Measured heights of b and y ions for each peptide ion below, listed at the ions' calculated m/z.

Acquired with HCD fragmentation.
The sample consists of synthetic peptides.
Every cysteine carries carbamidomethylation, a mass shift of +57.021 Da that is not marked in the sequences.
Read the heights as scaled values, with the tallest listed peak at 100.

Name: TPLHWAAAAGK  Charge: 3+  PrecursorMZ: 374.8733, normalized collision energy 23
147.113	4.4% [y1]
173.608	1.7% [y4^2+]
199.108	4.7% [b2]
204.134	7.9% [y2]
209.126	1.7% [y5^2+]
225.129	1.6% [b4^2+]
244.645	0.3% [y6^2+]
275.171	10.6% [y3]
312.192	0.4% [b3]
318.169	6.0% [b5^2+]
337.685	6.4% [y7^2+]
346.208	16.5% [y4]
353.687	7.0% [b6^2+]
389.206	4.0% [b7^2+]
406.214	34.7% [y8^2+]
417.246	31.9% [y5]
424.724	2.2% [b8^2+]
449.251	9.6% [b4]
460.243	1.0% [b9^2+]
462.756	36.1% [y9^2+]
488.283	17.5% [y6]
511.283	100.0% [y10^2+]
635.330	1.2% [b5]
674.362	20.2% [y7]
706.367	2.7% [b6]
777.404	1.8% [b7]
811.421	6.4% [y8]
848.441	1.9% [b8]
924.505	0.5% [y9]

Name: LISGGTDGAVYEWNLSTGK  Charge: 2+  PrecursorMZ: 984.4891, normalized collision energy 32
147.113	8.9% [y1]
204.134	28.4% [y2]
227.175	42.9% [b2]
305.182	29.6% [y3]
314.207	7.5% [b3]
392.214	60.6% [y4]
505.298	38.5% [y5]
619.341	43.1% [y6]
805.420	60.7% [y7]
934.463	39.9% [y8]
1097.526	100.0% [y9]
1196.595	50.5% [y10]
1267.632	12.3% [y11]
1324.653	37.4% [y12]
1439.680	23.5% [y13]
1540.728	7.3% [y14]
1654.771	5.7% [y16]
1741.803	19.3% [y17]

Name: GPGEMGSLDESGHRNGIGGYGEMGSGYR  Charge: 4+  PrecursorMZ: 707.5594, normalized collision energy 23
155.081	26.3% [b2]
175.119	4.4% [y1]
212.103	11.7% [b3]
335.652	12.8% [y6^2+]
338.182	3.9% [y2]
341.146	31.5% [b4]
395.204	14.4% [y3]
400.174	2.7% [y7^2+]
428.685	5.1% [y8^2+]
472.186	12.4% [b5]
482.236	16.8% [y4]
539.257	100.0% [y5]
584.597	5.3% [b18^3+]
603.604	6.4% [b19^3+]
618.948	2.5% [y18^3+]
652.290	6.5% [y13^2+]
657.959	11.9% [b20^3+]
661.962	8.6% [y19^3+]
670.298	54.1% [y6]
676.966	12.7% [b21^3+]
700.305	5.3% [y20^3+]
719.980	51.5% [b22^3+]
729.324	2.5% [b8]
763.660	6.8% [b23^3+]
767.010	8.5% [y22^3+]
786.017	37.2% [y23^3+]
787.362	10.1% [y15^2+]
791.339	3.8% [b16^2+]
799.340	14.0% [y7]
829.697	50.8% [y24^3+]
830.685	35.5% [b26^3+]
847.881	6.6% [b17^2+]
855.892	5.8% [y16^2+]
856.362	35.4% [y8]
872.712	6.8% [y25^3+]
876.392	7.9% [b18^2+]
884.403	8.5% [y17^2+]
891.719	45.9% [y26^3+]
904.903	16.1% [b19^2+]
927.919	7.1% [y18^2+]
986.434	17.7% [b20^2+]
992.440	7.9% [y19^2+]
1014.945	10.8% [b21^2+]
1019.425	3.3% [y9]
1049.953	6.0% [y20^2+]
1076.447	2.8% [y10]
1079.466	38.1% [b22^2+]
1133.468	10.6% [y11]